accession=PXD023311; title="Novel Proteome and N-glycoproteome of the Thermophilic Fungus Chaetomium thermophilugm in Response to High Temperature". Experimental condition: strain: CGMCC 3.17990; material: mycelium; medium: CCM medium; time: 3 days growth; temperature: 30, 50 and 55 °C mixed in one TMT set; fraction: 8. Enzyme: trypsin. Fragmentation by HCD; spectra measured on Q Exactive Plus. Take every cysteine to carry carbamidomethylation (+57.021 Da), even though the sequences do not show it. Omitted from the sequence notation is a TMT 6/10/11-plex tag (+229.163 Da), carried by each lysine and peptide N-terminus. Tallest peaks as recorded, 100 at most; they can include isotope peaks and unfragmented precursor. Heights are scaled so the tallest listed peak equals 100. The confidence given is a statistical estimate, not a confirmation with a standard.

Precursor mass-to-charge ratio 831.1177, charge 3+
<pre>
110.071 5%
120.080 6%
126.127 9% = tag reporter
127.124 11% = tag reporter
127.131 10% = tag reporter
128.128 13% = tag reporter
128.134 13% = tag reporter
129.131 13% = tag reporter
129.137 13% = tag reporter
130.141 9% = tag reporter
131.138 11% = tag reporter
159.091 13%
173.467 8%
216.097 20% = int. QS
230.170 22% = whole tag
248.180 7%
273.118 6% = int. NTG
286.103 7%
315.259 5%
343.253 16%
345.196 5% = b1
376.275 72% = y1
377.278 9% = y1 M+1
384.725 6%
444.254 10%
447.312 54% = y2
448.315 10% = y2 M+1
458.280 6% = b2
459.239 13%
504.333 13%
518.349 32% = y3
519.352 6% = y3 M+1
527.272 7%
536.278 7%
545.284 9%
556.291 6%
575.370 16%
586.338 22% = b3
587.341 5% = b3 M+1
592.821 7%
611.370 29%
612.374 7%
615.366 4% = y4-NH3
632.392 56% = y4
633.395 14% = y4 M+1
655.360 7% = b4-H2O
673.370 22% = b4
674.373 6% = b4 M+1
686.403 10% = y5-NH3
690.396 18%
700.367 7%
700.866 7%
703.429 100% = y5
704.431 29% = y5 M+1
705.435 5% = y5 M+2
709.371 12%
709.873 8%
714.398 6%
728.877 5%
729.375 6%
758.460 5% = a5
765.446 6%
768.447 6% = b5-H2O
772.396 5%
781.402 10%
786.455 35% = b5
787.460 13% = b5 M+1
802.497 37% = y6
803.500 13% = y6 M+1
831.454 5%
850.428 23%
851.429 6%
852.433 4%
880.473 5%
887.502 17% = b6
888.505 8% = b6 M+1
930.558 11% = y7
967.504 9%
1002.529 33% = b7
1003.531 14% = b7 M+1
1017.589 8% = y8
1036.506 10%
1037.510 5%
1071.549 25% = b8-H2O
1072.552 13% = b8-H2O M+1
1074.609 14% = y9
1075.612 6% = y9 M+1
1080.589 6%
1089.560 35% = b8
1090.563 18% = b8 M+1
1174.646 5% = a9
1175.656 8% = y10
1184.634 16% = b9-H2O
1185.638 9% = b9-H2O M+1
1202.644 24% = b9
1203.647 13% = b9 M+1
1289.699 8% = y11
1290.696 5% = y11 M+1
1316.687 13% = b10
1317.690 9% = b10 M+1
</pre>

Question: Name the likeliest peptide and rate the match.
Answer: DIQSLTDSINTGSQVANAAK
Estimated probability: 0.99
Competing matches: none

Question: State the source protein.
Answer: Transcription initiation factor IIB (CTHT_0035020, G0S6N6, Chaetomium thermophilum), residues 134 to 153.

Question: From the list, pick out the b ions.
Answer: b1, b2, b3, b4, b5, b6, b7, b8, b9 and b10.

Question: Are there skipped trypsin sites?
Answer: Missed sites: 0.